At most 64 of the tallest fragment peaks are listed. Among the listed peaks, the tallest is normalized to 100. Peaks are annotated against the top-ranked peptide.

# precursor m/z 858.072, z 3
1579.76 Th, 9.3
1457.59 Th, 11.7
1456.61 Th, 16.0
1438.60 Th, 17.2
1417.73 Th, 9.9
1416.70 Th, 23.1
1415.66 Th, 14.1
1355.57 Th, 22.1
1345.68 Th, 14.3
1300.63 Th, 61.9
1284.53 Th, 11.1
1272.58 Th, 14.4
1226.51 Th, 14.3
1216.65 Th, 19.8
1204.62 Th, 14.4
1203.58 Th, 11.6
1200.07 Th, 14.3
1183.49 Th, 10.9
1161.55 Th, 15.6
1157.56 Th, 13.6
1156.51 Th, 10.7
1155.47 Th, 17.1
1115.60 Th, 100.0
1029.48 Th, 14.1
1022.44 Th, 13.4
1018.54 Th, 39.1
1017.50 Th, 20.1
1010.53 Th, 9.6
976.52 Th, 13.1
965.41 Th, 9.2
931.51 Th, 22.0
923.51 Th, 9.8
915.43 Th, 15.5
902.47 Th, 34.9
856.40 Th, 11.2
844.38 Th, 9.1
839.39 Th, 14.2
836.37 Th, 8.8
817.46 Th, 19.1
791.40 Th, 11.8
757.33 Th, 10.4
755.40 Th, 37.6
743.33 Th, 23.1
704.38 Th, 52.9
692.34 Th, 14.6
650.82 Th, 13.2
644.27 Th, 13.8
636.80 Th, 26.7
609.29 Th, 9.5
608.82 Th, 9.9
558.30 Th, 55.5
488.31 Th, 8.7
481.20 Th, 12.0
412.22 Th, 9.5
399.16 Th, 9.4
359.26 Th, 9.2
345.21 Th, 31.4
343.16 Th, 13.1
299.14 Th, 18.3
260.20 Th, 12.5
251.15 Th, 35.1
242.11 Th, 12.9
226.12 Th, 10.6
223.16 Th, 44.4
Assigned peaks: 345.21 = y3+ +PTK, 755.40 = y8+, 902.47 = y9+ +F, 1017.50 = y10+ +D, 1203.58 = y11+ +W, 1300.63 = y12+ +P, 650.82 = y12++, 1415.66 = y13+ +D, 1161.55 = y21++, 251.15 = b2+ +HI, 481.20 = b4+ +DD, 644.27 = b5+ +Y, 743.33 = b6+ +V, 844.38 = b7+ +T, 915.43 = b8+ +A, 1029.48 = b9+ +N, 1157.56 = b10+ +K, 1272.58 = b11+ +D, 636.80 = b11++, 856.40 = y16-NH3++, 223.16 = a2+, 226.12 = GAP internal, 757.33 = PWDFPN internal
Candidates, best first:
1) HIDDYVTANKDPWDFPNAGAPTK 0.99
Theoretical neutral mass: 2571.2030 Da
Matched intensity: 40%

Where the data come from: Sample from Maribacter sp. MAR_2009_72. The sample: strain: MAR_2009_72 (DSM 29384); material: cells; medium: HaHa_100V with 0.3 g/L casamino acids; treatment: galactose; dose: 2 g/L; time: harvest at OD600 0.25. Enzymatic digestion was performed using trypsin. Note that the data were acquired on Q Exactive HF with HCD fragmentation.